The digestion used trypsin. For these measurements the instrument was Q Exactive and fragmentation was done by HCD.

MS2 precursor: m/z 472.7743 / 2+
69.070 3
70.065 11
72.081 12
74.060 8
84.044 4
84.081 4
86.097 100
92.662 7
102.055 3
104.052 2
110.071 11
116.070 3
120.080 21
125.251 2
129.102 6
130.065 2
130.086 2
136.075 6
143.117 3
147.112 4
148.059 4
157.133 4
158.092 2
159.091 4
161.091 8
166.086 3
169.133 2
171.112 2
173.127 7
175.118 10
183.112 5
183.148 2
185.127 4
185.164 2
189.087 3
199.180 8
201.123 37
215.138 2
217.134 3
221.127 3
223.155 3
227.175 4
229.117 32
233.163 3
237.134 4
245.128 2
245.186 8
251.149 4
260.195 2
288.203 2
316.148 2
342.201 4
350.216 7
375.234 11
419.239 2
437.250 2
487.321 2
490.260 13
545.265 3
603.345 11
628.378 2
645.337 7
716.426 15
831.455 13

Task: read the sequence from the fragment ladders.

Precursor: m/z 472.7743; charge: 2+; neutral mass: 943.534 Da.

y series, C-terminal end first, starting from the mass of water plus a proton (19.018):
y1 175.118: +156.100 = R
y2 288.203: +113.085 = L/I
y3 375.234: +87.031 = S
y4 490.260: +115.026 = D
y5 603.345: +113.085 = L/I
y6 716.426: +113.081 = L/I
y7 831.455: +115.029 = D
Gap between the last y ion and the whole peptide (MH+): 113.09 = L/I

b ladder as read from the N-terminus, with a proton (1.007) as the base:
b2 229.117: +228.110 = a mass that would fit D + L/I, or E + V, or M + P
b3 342.201: +113.084 = L/I

The peptide in the match is IDLIDSLR, at 943.534 Da by calculation. The masses do not tell L from I, so that choice is not read from the ladders.

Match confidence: secure
Assigned peaks:
86.097 → imm. L/I
158.092 → y1-NH3+
175.118 → y1+
199.180 → LI-CO internal
201.123 → a2+
227.175 → LI internal
229.117 → b2+
288.203 → y2+
316.148 → IDS internal
342.201 → b3+
375.234 → y3+
490.260 → y4+
603.345 → y5+
716.426 → y6+
831.455 → y7+